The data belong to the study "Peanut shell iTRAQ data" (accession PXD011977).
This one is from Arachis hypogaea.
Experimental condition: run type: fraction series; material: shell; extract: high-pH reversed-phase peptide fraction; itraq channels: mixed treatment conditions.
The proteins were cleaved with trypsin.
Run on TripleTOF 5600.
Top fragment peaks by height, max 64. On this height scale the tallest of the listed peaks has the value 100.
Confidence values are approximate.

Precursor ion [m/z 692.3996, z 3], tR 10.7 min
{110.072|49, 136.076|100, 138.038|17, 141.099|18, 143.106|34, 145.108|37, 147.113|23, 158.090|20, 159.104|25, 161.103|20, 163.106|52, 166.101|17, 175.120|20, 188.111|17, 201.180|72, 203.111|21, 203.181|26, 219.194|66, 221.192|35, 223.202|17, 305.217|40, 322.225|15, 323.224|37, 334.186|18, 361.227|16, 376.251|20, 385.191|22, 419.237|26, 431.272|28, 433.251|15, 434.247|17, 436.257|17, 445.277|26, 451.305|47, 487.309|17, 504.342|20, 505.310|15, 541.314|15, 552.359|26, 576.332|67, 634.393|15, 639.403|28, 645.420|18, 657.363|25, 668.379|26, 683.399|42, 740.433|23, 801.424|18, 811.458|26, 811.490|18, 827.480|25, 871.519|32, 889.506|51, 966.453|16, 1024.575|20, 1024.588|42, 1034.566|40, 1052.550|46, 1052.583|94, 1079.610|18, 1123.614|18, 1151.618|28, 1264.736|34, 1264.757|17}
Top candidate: (+304.21)-RVNQSYVIATSTK(+304.21) (confidence 0.99)
Mods: an iTRAQ 8-plex tag on the N-terminus and an iTRAQ 8-plex tag on K13
Formula: C77[13C]14H155N25[15N]2O27
Bonds covered: 7 of 12
Precursor neutral mass: 2074.177 Da
Matched peaks: 136.076 (imm(Y)) | 436.257 (b5-H2O++) | 552.359 (y2) | 576.332 (b7++) | 639.403 (y3) | 668.379 (b9++) | 740.433 (y4) | 811.490 (y5) | 871.519 (b5-H2O) | 889.506 (b5) | 1024.588 (a6) | 1034.566 (b6-H2O) | 1052.583 (b6) | 1264.736 (b8)